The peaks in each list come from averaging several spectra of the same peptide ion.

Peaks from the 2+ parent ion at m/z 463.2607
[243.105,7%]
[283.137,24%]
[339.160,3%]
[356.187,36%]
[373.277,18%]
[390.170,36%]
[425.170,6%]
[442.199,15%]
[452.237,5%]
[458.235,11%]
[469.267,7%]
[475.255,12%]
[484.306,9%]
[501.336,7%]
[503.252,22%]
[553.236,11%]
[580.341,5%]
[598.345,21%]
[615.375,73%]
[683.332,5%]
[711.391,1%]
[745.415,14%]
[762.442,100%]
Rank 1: YFNQILK (high, 99%)
PTMs: none | Chemical formula: C45H68N10O11 | Calculated monoisotopic mass: 924.5069 Da | Backbone bonds with an ion: 4 of 6 | Stretches of unproven order: I5-K7
Peak assignments: 373.277 y3, 501.336 y4, 615.375 y5, 762.442 y6, 425.170 b3, 553.236 b4, 484.306 y4-17, 598.345 y5-17, 745.415 y6-17, 283.137 a2, 243.105 int NQ, 356.187 int NQI, 390.170 int FNQ, 469.267 int NQIL, 503.252 int FNQI

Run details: Species: Zea mays. The experiment used CID for fragmentation.